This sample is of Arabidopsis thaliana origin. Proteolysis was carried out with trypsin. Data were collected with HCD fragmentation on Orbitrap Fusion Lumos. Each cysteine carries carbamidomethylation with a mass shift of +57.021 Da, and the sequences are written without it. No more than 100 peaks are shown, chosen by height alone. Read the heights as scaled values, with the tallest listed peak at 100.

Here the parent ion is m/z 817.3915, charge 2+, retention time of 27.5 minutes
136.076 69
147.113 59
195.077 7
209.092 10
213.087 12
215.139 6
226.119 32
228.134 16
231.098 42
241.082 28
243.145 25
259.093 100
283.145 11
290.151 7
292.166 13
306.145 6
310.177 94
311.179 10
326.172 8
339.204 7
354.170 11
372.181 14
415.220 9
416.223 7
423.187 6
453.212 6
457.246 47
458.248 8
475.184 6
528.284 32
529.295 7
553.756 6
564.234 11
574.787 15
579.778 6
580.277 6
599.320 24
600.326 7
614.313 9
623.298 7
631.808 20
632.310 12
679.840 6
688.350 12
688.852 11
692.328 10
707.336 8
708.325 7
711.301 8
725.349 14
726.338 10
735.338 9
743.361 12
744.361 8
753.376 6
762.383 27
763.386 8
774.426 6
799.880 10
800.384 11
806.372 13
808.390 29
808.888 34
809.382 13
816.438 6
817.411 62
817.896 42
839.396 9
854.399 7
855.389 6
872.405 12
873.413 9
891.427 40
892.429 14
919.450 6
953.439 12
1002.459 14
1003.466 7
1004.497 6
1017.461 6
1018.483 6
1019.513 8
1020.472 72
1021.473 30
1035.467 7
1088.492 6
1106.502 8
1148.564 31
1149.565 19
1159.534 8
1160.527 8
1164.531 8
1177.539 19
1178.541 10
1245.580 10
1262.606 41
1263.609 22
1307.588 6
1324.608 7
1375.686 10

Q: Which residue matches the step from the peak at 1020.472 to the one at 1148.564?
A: A difference of 128.092 is observed; it matches lysine (K), residue mass 128.095.

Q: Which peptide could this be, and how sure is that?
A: EEINKEEYAAFYK
Estimated confidence: 99%

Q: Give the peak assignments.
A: b2 259.093, y2 310.177, y8 1020.472, imm. Y 136.076, y1 147.113, y3 457.246, a2 231.098, y10 1262.606, y7 891.427, prec-18^2+ 13C 808.888, y4 528.284, y9 1148.564, y8 13C 1021.473, prec-18^2+ 808.390, b2-18 241.082, y6 762.383, int. NK 243.145, y5 599.320, y10 13C 1263.609, y10^2+ 631.808, y9 13C 1149.565, b10 1177.539, int. IN 228.134, y9^2+ 574.787, b3 372.181, y7 13C 892.429, b6-18 725.349, y8-18 1002.459, y2-18 292.166, y10^2+ 13C 632.310, y11^2+ 688.350, b6 743.361, b7 872.405, b3-18 354.170, y11^2+ 13C 688.852, b6-17 726.338, b10 13C 1178.541, y11 1375.686, y10-17 1245.580, y2 13C 311.179, b12-18^2+ 735.338, b5 614.313, b7 13C 873.413, y6 13C 763.386, b10-18 1159.534, y3 13C 458.248, b6 13C 744.361, b9 1106.502, y8-18 13C 1003.466, b11 1324.608, b7-18 854.399, y5 13C 600.326, y10-17^2+ 623.298, b8 1035.467, int. AAF 290.151, b9-18 1088.492, b9^2+ 553.756, int. YAAF 453.212, b8-18 1017.461, y11-17^2+ 679.840, b11-17 1307.588, int. YAA 306.145

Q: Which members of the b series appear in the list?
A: b2, b3, b5, b6, b7, b8, b9, b10 and b11.